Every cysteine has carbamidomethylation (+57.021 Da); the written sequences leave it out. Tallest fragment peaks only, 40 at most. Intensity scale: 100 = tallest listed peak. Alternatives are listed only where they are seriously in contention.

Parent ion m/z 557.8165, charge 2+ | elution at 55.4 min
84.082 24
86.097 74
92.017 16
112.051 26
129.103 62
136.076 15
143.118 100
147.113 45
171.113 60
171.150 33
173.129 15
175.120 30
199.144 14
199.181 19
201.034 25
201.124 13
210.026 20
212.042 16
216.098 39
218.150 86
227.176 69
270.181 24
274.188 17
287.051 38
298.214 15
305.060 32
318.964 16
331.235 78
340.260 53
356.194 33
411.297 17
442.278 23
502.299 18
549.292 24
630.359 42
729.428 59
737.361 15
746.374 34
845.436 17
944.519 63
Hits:
1) AVSQVQVEVR | 99%
Modified residues: none | Chemical formula: C47H83N15O16 | Precursor error: +3.8 ppm | Matched intensity: 30% | Cleavages seen: 6 of 9 | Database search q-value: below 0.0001 | From protein: Acyl-CoA thioesterase II (PA2871, Q9HZX5) | Residues: 81-90
Peaks accounted for: 143.118 is a2; 171.113 is b2; 175.120 is y1; 274.188 is y2; 356.194 is int QVQ; 502.299 is y4; 630.359 is y5; 729.428 is y6; 944.519 is y8

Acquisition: This sample is of Pseudomonas aeruginosa PAO1 origin. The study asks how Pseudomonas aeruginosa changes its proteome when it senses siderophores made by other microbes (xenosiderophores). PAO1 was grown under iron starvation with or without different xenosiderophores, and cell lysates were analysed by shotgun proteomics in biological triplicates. Sample details: strain: PAO1; material: cell lysate; medium: iron-starvation medium. Proteolysis was carried out with trypsin. Measured on Q Exactive.